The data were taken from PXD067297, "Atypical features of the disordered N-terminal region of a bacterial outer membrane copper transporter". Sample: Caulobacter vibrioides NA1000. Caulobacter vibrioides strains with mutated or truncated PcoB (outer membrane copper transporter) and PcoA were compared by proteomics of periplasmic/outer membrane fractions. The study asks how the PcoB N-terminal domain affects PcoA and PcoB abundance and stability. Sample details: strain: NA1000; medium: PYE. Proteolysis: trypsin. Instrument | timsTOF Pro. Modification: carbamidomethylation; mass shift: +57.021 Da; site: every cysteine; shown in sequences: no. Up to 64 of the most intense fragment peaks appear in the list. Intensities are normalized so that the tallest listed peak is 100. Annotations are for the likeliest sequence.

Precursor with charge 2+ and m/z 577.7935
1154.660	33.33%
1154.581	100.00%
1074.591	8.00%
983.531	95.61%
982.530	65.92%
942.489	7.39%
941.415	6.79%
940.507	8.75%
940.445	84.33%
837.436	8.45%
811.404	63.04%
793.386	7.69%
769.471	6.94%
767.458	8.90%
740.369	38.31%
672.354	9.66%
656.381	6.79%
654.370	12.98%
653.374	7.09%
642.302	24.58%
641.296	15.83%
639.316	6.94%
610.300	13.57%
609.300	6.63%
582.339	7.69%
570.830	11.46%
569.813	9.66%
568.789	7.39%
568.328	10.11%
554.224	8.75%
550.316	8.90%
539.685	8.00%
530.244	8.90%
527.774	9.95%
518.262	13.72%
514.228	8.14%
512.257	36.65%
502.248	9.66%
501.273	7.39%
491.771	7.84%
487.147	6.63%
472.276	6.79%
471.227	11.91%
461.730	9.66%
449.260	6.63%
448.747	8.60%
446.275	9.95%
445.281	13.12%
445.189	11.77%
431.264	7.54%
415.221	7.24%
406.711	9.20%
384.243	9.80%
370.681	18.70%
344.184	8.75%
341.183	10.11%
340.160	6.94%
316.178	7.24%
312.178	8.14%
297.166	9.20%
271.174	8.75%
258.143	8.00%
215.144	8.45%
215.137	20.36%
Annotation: 512.26 is y4, 641.30 is y5, 740.37 is y6, 370.68 is y6^2+, 811.40 is y7, 940.45 is y8, 215.14 is b2, 344.18 is b3, 415.22 is b4, 793.39 is y7-H2O, 461.73 is y8-H2O^2+, 518.26 is y9-H2O^2+, 568.79 is precursor-H2O^2+, 1154.58 is precursor
Peptide candidates:
* TLEAVEHAER - very high, 99%
Modifications: none | Chemical formula: C48H79N15O18 | Precursor mass error: -0.3 ppm | Protein: DUF883 domain-containing protein (CCNA_03674, A0A0H3CC69) | Specificity: one end was not made by the enzyme